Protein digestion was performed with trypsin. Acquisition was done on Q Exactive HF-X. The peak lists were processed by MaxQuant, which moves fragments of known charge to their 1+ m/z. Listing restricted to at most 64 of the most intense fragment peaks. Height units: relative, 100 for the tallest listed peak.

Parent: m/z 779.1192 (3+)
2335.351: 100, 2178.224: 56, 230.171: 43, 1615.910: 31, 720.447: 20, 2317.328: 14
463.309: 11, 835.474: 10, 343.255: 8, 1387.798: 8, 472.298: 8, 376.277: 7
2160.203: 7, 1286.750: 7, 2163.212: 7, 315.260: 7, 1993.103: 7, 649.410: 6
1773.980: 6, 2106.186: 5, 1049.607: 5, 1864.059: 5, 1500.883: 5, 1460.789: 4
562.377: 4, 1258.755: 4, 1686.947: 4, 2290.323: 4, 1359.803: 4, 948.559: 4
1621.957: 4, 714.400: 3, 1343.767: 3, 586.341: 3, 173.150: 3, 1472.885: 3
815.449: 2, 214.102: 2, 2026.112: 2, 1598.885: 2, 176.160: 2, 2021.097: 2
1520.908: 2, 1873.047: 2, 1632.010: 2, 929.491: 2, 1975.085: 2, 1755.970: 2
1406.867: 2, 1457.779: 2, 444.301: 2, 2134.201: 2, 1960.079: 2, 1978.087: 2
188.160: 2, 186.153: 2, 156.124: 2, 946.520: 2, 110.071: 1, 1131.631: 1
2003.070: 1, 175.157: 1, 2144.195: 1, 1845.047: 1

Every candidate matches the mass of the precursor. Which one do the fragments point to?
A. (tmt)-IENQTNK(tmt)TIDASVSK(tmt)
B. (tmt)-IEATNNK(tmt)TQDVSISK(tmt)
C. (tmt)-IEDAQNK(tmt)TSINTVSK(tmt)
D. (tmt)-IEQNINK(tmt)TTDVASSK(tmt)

Final answer: A, (tmt)-IENQTNK(tmt)TIDASVSK(tmt).

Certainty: 99%
Fragment assignments:
2335.351: parent
230.171: intact tag
1615.910: b10
720.447: y5
463.309: y2
835.474: y6
343.255: b1
1387.798: b8
472.298: b2
376.277: y1
1286.750: b7
315.260: a1
1993.103: y14
649.410: y4
1773.980: b12
1049.607: y8
1864.059: y13
1500.883: b9
562.377: y3
1258.755: a7
1686.947: b11
1359.803: a8
948.559: y7
1621.957: y11
714.400: b4
586.341: b3
1472.885: a9
815.449: b5
1598.885: b10-NH3
1520.908: y10
1873.047: b13
929.491: b6
1975.085: y14-H2O
1755.970: b12-H2O
1406.867: y9
444.301: a2
1960.079: b14
1845.047: a13